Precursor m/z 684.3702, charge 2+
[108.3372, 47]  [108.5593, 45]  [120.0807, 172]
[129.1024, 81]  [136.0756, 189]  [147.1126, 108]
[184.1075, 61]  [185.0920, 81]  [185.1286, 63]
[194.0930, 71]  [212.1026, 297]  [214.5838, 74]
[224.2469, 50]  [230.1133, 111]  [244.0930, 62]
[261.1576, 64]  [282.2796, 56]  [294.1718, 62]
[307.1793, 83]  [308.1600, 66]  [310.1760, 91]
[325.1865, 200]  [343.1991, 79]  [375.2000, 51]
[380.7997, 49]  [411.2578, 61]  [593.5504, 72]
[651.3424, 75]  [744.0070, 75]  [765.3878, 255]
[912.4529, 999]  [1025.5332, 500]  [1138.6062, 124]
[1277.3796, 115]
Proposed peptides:
1. QTIIFNNGAVYK: 99%
Formula: C63H98N16O18
Share of listed intensity explained: 74%
Source protein: Altered inheritance of mitochondria protein 24, mitochondrial (GSPATT00029329001, A0BJI4)
Organism: Paramecium tetraurelia
Stretches of unproven order: Q1-T2, N7-V10
Identified fragments: 147.1126 y(1), 310.1760 y(2), 651.3424 y(6), 765.3878 y(7), 912.4529 y(8), 1025.5332 y(9), 1138.6062 y(10), 230.1133 b(2), 343.1991 b(3), 129.1024 y(1)-H2O, 212.1026 b(2)-H2O, 325.1865 b(3)-H2O, 261.1576 internal IF, 375.2000 internal IFN, 120.0807 imm F, 136.0756 imm Y

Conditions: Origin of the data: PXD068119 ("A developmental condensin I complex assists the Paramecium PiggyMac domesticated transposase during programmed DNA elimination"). Sample: Paramecium tetraurelia. Proteolysis was carried out with trypsin. Mass spectrometer: timsTOF Pro 2.